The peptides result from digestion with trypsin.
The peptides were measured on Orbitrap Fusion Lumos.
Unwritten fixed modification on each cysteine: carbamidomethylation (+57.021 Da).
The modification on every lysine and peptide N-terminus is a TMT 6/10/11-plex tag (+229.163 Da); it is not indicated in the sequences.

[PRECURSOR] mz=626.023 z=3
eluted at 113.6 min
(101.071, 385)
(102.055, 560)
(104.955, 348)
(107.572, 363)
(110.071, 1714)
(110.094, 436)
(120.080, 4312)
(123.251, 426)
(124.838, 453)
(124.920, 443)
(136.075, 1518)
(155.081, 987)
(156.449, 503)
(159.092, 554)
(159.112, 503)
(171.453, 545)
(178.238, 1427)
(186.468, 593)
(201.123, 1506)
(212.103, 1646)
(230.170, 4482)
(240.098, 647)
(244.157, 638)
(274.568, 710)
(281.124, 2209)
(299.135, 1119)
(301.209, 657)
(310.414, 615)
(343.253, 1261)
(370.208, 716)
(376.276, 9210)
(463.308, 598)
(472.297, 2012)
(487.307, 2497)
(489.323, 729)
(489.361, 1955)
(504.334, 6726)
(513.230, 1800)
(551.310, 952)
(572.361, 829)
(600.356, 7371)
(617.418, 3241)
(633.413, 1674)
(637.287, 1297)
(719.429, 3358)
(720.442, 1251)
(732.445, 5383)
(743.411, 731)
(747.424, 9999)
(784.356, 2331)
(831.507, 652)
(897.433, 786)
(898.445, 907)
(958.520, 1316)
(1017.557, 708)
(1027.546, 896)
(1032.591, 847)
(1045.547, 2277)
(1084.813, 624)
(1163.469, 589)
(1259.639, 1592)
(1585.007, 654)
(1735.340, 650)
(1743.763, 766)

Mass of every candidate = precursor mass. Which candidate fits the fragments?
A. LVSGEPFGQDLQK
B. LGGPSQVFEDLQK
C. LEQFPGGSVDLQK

C, which is LEQFPGGSVDLQK.

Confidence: 0.99
Fragment annotation:
376.276  y1
504.334  y2
617.418  y3
732.445  y4
831.507  y5
1032.591  y8
343.253  b1
472.297  b2
600.356  b3
747.424  b4
958.520  b7
1045.547  b8
1259.639  b10
487.307  y2-NH3
244.157  y2-NH3^2
1027.546  b8-H2O
572.361  a3
719.429  a4
1017.557  a8
155.081  internal PG
212.103  internal PGG
299.135  internal PGGS
513.230  internal PGGSVD
101.071  Q immonium
102.055  E immonium
120.080  F immonium
230.170  intact tag